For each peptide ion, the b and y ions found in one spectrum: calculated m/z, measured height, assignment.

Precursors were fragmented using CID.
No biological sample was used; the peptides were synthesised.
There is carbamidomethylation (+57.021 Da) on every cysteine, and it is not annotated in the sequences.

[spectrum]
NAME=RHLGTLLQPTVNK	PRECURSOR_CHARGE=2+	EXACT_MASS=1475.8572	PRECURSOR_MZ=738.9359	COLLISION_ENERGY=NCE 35
                 M/Z    RelativeIntensity           annotation
--------------------------------------------------------------
             261.156                   13                   y2
             294.167                    4                   b2
             339.706                    5                 b6++
             343.695                    2                 y6++
             360.224                    4                   y3
             400.237                    3                 y7++
             407.251                    5                   b3
             456.779                   13                 y8++
             460.277                   12                 b8++
             461.272                    4                   y4
             464.273                    3                   b4
             508.804                    4                 b9++
             535.814                    2                y10++
             558.325                   60                   y5
             559.327                   12                b10++
             565.320                    7                   b5
             592.356                   19                y11++
             608.862                    7                b11++
             660.885                    7                y12++
             665.883                    7                b12++
             678.405                   15                   b6
             686.383                    7                   y6
             791.489                   26                   b7
             799.467                    3                   y7
             912.551                    6                   y8
             919.547                  100                   b8
            1016.600                    3                   b9
            1070.620                    4                  y10
            1117.648                    7                  b10
            1183.704                    2                  y11
            1216.716                   22                  b11
            1320.763                    4                  y12
            1330.759                    7                  b12

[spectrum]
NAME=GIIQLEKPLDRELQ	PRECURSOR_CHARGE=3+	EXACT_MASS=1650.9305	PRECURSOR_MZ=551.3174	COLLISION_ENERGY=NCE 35
                 M/Z    RelativeIntensity           annotation
--------------------------------------------------------------
             171.113                    2                   b2
             260.160                    2                   y2
             284.197                    8                   b3
             412.255                   12                   b4
             435.738                   29                 y7++
             440.269                    3                 b8++
             496.811                    6                 b9++
             499.785                   13                 y8++
             525.340                   22                   b5
             545.304                    4                   y4
             564.306                   17                 y9++
             620.848                  100                y10++
             632.375                    6                b11++
             654.382                   16                   b6
             660.331                   13                   y5
             684.878                   71                y11++
             696.896                    8                b12++
             741.420                   44                y12++
             753.438                   94                b13++
             773.415                    6                   y6
             782.477                    7                   b7
             797.962                    1                y13++
             870.468                   21                   y7

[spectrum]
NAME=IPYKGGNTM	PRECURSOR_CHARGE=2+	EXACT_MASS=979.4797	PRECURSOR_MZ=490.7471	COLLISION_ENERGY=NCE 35
                 M/Z    RelativeIntensity           annotation
--------------------------------------------------------------
             211.144                    3                   b2
             251.106                    1                   y2
             385.679                    1                 y7++
             416.222                    2                 b8++
             434.205                  100                 y8++
             607.287                    3                   y6
             730.388                    2                   b7
             770.350                   14                   y7
             831.436                    3                   b8
             867.403                   13                   y8

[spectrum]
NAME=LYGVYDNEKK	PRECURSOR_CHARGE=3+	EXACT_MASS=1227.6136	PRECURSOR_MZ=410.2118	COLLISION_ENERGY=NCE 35
                 M/Z    RelativeIntensity           annotation
--------------------------------------------------------------
             275.208                    2                   y2
             277.155                   10                   b2
             398.695                    5                 y6++
             448.230                    1                 y7++
             476.740                  100                 y8++
             558.272                   16                 y9++
             796.384                    1                   y6

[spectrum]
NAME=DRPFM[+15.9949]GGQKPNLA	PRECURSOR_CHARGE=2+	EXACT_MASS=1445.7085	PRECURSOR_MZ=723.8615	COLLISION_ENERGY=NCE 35
                 M/Z    RelativeIntensity           annotation
--------------------------------------------------------------
             272.135                   10                   b2
             414.235                   28                   y4
             453.200                    7                 b8++
             516.257                    5                   b4
             517.248                    2                 b9++
             542.330                    7                   y5
             565.774                    6                b10++
             588.298                    2                y11++
             622.796                    5                b11++
             663.292                    9                   b5
             666.348                  100                y12++
             670.388                   16                   y6
             679.338                   27                b12++
             777.335                    4                   b7
             784.431                    3                   y8
             905.393                   20                   b8
             931.467                    2                   y9
            1033.488                   60                   b9
            1175.588                    9                  y11

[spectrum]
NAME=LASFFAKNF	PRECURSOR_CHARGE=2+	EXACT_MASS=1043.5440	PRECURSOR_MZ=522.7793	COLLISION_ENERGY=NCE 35
                 M/Z    RelativeIntensity           annotation
--------------------------------------------------------------
             166.086                   10                   y1
             185.128                   19                   b2
             272.160                   11                   b3
             280.129                   18                   y2
             313.668                    1                 y5++
             383.218                    2                 b7++
             387.203                    1                 y6++
             408.224                   26                   y3
             419.229                    8                   b4
             430.719                   16                 y7++
             440.240                   10                 b8++
             466.237                    5                 y8++
             479.261                   45                   y4
             566.297                   12                   b5
             626.330                   63                   y5
             637.334                   18                   b6
             765.429                   29                   b7
             773.398                   26                   y6
             860.430                  100                   y7
             879.472                   47                   b8
             931.467                    9                   y8

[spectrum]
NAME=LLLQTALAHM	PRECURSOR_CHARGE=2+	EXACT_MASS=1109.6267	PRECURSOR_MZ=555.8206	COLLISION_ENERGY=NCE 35
                 M/Z    RelativeIntensity           annotation
--------------------------------------------------------------
             227.175                   55                   b2
             287.117                   16                   y2
             322.165                    2                 y6++
             340.259                   20                   b3
             358.154                   24                   y3
             386.195                    2                 y7++
             442.737                   69                 y8++
             468.318                   21                   b4
             471.238                   44                   y4
             481.295                   44                 b9++
             499.279                    3                 y9++
             542.276                   39                   y5
             569.366                   10                   b5
             640.403                   21                   b6
             643.323                   68                   y6
             753.487                   17                   b7
             771.382                   54                   y7
             824.524                    7                   b8
             884.466                  100                   y8
             961.583                    6                   b9
             997.550                    3                   y9

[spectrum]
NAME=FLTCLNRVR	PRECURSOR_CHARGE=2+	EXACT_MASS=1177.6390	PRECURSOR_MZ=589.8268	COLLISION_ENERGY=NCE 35
                 M/Z    RelativeIntensity           annotation
--------------------------------------------------------------
             175.119                   45                   y1
             261.160                   45                   b2
             274.187                   24                   y2
             329.211                   11                 y5++
             362.207                   18                   b3
             409.227                   21                 y6++
             430.288                   16                   y3
             453.237                    8                 b7++
             459.751                   68                 y7++
             502.771                   11                 b8++
             516.293                   32                 y8++
             522.238                   13                   b4
             544.331                  100                   y4
             635.322                    5                   b5
             657.415                   18                   y5
             749.365                    5                   b6
             817.446                   13                   y6
             905.466                   68                   b7
             918.494                   21                   y7
            1004.535                  100                   b8
            1031.578                    5                   y8

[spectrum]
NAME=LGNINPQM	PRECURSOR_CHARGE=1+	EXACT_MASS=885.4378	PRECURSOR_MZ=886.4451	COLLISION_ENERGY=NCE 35
                 M/Z    RelativeIntensity           annotation
--------------------------------------------------------------
             278.117                    2                   y2
             285.156                    6                   b3
             375.170                  100                   y3
             398.240                    8                   b4
             489.213                   58                   y4
             512.283                   78                   b5
             602.297                    6                   y5
             609.336                   29                   b6
             716.340                    6                   y6
             737.394                   68                   b7
             773.361                    3                   y7

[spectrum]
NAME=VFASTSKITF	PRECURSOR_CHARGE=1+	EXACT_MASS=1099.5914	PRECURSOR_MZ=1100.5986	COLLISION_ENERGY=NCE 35
                 M/Z    RelativeIntensity           annotation
--------------------------------------------------------------
             405.213                    1                   b4
             506.261                    2                   b5
             508.313                    3                   y4
             593.293                    3                   b6
             595.345                    3                   y5
             696.393                    2                   y6
             721.388                   16                   b7
             783.425                    3                   y7
             834.472                  100                   b8
             854.462                    3                   y8
             935.520                   38                   b9

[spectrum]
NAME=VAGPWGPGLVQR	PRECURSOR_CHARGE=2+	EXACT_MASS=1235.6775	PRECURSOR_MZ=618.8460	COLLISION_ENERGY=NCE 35
                 M/Z    RelativeIntensity           annotation
--------------------------------------------------------------
             228.134                    1                   b3
             303.178                    7                   y2
             402.246                   11                   y3
             456.756                    3                 y8++
             505.283                   39                 y9++
             511.266                   12                   b5
             515.330                    3                   y4
             533.793                  100                y10++
             568.288                   22                   b6
             569.312                   20                y11++
             572.352                    2                   y5
             665.341                    2                   b7
             669.404                   49                   y6
             722.362                    2                   b8
             726.426                   36                   y7
             835.446                    7                   b9
             912.505                    5                   y8
             934.515                    9                  b10
            1009.558                    4                   y9
            1062.573                    3                  b11
            1066.579                    5                  y10

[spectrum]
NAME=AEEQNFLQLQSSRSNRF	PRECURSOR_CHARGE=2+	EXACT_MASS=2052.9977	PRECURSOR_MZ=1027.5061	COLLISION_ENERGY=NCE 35
                 M/Z    RelativeIntensity           annotation
--------------------------------------------------------------
             436.230                    4                   y3
             458.188                    2                   b4
             523.262                    9                   y4
             572.231                    2                   b5
             611.818                    4                y10++
             668.360                    4                y11++
             719.299                    7                   b6
             741.894                    7                y12++
             766.395                    2                   y6
             798.916                   27                y13++
             832.384                    7                   b7
             862.945                   71                y14++
             927.466                  100                y15++
             944.967                   18                b16++
             960.442                    4                   b8
             981.486                    5                   y8
             991.988                    7                y16++
            1073.526                    5                   b9
            1094.570                    4                   y9
            1531.750                    9                  b13
            1618.782                    4                  b14
            1732.825                    2                  b15

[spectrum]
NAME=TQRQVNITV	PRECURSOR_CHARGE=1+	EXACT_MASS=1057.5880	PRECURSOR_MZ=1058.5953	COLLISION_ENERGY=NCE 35
                 M/Z    RelativeIntensity           annotation
--------------------------------------------------------------
             386.215                   17                   b3
             514.273                   13                   b4
             613.342                    8                   b5
             727.385                   31                   b6
             829.489                   26                   y7
             840.469                   32                   b7
             941.516                  100                   b8
             957.548                   11                   y8